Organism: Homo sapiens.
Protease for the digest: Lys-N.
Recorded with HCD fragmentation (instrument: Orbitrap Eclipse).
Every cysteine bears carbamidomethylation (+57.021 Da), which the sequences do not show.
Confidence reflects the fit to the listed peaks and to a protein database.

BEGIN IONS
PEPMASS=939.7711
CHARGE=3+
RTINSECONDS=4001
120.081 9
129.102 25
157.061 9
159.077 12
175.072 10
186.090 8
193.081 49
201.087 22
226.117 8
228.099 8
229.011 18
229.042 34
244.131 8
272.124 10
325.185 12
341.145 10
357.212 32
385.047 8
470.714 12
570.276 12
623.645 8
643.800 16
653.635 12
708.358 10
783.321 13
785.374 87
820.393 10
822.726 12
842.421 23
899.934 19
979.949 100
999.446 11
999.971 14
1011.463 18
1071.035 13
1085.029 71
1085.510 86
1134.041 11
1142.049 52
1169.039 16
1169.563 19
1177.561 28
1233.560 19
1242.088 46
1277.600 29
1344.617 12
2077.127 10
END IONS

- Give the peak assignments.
  immonium F	120.081
int AS	159.077
y2-H2O	175.072
y2	193.081
int EA	201.087
b2-H2O	226.117
b2	244.131
int AEA	272.124
int IPN	325.185
int PNE	341.145
b3	357.212
b8^2+	470.714
b10^2+	570.276
b11^2+	643.800
b14^2+	842.421
b15^2+	899.934
b16^2+	979.949
b9	1011.463
b18^2+	1085.029
b19^2+	1142.049
b20-NH3^2+	1169.039
b20^2+	1177.561
b21-NH3^2+	1233.560
b21^2+	1242.088
b22^2+	1277.600

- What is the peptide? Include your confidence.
  KDIPNENEAQFQIRDCPLNAEAASS [99%]

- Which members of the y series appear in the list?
  y2.

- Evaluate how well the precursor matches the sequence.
  The mass error is -4.3 ppm, as the calculated m/z is 939.7751.

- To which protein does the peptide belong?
  AP-1 complex subunit beta-1 (AP1B1, Q10567), residues 851 to 875.